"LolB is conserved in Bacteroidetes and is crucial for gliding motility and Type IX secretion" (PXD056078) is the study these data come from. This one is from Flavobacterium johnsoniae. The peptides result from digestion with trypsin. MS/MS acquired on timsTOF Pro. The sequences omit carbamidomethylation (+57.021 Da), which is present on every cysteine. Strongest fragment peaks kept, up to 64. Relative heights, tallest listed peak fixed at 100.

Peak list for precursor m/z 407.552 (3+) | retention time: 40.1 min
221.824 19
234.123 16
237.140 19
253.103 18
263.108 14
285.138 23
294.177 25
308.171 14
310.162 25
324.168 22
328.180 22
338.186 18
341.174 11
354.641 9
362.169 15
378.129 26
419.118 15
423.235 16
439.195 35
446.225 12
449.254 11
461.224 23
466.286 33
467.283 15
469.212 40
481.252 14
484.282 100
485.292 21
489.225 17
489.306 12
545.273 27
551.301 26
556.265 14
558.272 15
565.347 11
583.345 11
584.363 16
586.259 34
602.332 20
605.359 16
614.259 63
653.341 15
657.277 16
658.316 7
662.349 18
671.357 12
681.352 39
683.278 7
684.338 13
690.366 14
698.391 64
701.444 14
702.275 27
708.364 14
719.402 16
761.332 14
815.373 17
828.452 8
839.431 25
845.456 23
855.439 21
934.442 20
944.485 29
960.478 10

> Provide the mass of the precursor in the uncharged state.
1219.634 Da. Working: subtract the proton mass 1.00728 from the m/z, then multiply by 3.

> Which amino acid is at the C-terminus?
The residue is lysine (K).

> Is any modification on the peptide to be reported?
No modification to report.

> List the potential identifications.
LFDFDVHSLK
Probability correct: 98%

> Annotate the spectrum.
int. VHS at 324.168, int. HSL at 338.186, int. FDV at 362.169, int. DFD at 378.129, y7++ at 423.235, int. DVHS at 439.195, y4-H2O+ at 466.286, y4+ at 484.282, y9-H2O++ at 545.273, y5-H2O+ at 565.347, y5+ at 583.345, y6-NH3+ at 681.352, y6+ at 698.391, y7+ at 845.456, y8+ at 960.478

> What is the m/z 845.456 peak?
The ion observed at m/z 845.456 is y7+. It represents the last 7 residues (FDVHSLK), charge 1+.

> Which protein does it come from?
AsmA-like C-terminal region (SAMN05444388_101602, A0A1M5GWU3), residues 191 to 200.